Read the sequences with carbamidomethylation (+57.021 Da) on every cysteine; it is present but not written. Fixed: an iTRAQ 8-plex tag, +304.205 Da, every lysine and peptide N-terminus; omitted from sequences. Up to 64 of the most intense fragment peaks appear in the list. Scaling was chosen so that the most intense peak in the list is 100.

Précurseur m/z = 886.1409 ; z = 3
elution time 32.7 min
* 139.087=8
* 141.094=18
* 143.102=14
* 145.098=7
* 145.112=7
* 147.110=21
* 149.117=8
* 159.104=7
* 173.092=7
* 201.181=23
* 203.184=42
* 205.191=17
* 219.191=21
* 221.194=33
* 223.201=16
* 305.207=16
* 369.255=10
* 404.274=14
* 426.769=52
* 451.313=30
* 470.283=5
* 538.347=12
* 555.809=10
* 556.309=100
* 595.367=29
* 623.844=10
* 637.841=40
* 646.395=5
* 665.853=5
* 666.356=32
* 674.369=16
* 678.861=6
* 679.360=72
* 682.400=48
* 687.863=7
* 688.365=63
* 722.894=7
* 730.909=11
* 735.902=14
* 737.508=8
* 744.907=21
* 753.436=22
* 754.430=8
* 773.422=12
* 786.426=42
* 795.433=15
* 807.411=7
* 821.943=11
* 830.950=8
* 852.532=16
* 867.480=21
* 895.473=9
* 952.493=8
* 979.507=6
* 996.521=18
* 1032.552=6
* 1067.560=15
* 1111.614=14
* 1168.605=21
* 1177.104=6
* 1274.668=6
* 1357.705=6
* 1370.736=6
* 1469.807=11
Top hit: KDSGDYTITAENASGSK
ID confidence: very high, 99%
Modifications: only the fixed ones | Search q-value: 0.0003
Fragment matches:
* 173.092 = TA internal
* 369.255 = b1++
* 426.769 = b2++
* 451.313 = y1
* 470.283 = b3++
* 538.347 = y2
* 556.309 = b5++
* 595.367 = y3
* 637.841 = b6++
* 679.360 = b7-H2O++
* 682.400 = y4
* 688.365 = b7++
* 735.902 = b8-H2O++
* 737.508 = b1
* 744.907 = b8++
* 753.436 = y5
* 786.426 = b9-H2O++
* 795.433 = b9++
* 821.943 = b10-H2O++
* 830.950 = b10++
* 852.532 = b2
* 867.480 = y6
* 895.473 = b11++
* 952.493 = b12++
* 996.521 = y7
* 1067.560 = y8
* 1111.614 = b5
* 1168.605 = y9
* 1274.668 = b6
* 1357.705 = b7-H2O

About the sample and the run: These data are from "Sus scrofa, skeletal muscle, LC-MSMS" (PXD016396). Organism: Sus scrofa domesticus. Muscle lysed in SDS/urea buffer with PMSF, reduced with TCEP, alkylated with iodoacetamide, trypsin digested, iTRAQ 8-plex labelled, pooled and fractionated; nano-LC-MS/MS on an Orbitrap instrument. The sample: run type: fraction series; strain: Duroc x Landrace x Large White crossbred; material: longissimus dorsi skeletal muscle; multiplexed diets: control (1.31% lysine), lysine deficiency (0.83% lysine), lysine rescue, pooled reference; fraction: 8. The digesting enzyme was trypsin. Precursors were fragmented using HCD; instrument: Orbitrap Fusion.